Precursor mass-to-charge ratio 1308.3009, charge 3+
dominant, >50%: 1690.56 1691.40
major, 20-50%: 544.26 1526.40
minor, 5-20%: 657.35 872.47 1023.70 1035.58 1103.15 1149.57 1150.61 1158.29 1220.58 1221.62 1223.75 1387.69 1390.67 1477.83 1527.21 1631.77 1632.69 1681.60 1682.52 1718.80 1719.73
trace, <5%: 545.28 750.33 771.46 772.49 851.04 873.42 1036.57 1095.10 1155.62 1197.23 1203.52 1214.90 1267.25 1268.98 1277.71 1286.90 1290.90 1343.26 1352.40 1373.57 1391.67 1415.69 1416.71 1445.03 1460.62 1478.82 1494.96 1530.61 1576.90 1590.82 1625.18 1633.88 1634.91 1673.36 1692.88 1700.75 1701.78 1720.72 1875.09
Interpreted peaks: y5 544.26; y6 657.35; y7 771.46; y8 872.47; y9 1035.58; y10 1149.57; y11 1220.58; y13 1390.67; y14 1477.83; y15 1590.82; y21++ 1103.15; b4 750.33; b7 1155.62; b9 1415.69; b10 1530.61; b11 1631.77; b12 1718.80; b19++ 1223.75; b20++ 1267.25; b22++ 1352.40; b25++ 1526.40; b26++ 1576.90; b28++ 1690.56; b12-H2O 1700.75; b22-H2O++ 1343.26; y5 isotope 545.28; y7 isotope 772.49; y8 isotope 873.42; y9 isotope 1036.57; y10 isotope 1150.61; y11 isotope 1221.62; y13 isotope 1391.67; b9 isotope 1416.71; y14 isotope 1478.82; b11 isotope 1632.69; b12 isotope 1719.73
Top hit: [TMTpro]-NM[Oxidation]ALFEEEMDTSPMVSSLLSGLANYTNLPQGSR, very likely
Modified residues: a TMTpro tag on the N-terminus and oxidation on M2
Elemental formula: C161[13C]7H269N41[15N]2O58S3
Precursor error: +1.3 ppm
Explained intensity: 68%
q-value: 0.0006
Species: Homo sapiens

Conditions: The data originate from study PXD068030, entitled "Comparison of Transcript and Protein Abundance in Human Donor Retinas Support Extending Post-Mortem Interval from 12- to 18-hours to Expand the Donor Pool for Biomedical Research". The sample under study is from Homo sapiens. Recorded for this sample: material: retina (macular punch inferior to fovea); mixed in multiplex: post-mortem interval 12 h and 18 h, 7 donors; fraction: high pH fraction 31% acetonitrile. Proteins were subjected to digestion with trypsin. Spectra were acquired by CID fragmentation; the instrument was Orbitrap Eclipse. Fragments were measured at unit resolution, so match them within 0.5 m/z.